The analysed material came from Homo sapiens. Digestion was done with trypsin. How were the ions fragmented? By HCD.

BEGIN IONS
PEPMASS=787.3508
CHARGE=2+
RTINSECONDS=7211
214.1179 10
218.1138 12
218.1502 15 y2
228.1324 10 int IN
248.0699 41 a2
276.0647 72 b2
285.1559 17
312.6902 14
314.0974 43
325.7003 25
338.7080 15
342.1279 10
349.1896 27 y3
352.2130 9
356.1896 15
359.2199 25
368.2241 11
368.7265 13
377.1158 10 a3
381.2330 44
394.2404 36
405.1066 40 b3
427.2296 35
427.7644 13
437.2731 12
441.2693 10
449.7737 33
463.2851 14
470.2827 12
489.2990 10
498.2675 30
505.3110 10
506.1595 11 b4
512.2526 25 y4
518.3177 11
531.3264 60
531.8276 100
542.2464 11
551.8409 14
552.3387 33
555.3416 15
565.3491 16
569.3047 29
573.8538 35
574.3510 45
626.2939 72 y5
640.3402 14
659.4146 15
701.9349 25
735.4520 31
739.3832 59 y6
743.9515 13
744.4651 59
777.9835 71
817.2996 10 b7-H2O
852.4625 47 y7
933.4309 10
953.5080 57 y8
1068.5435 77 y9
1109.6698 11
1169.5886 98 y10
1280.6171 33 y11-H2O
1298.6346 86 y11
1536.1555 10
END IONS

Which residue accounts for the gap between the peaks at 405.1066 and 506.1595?
The peaks are 101.0529 apart, matching threonine (T) with residue mass 101.0477.

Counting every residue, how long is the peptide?
The peptide has 13 residues.

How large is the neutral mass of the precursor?
The neutral mass is 1572.687 Da, from (m/z − 1.00728) × 2.

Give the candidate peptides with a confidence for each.
N[Deamidated]C[Carbamidomethyl]ETDTLINYMAK 0.99

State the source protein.
Protein transport protein Sec24C (SEC24C, P53992), residues 841 to 853.

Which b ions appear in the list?
b2, b3 and b4.

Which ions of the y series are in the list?
y2, y3, y4, y5, y6, y7, y8, y9, y10 and y11.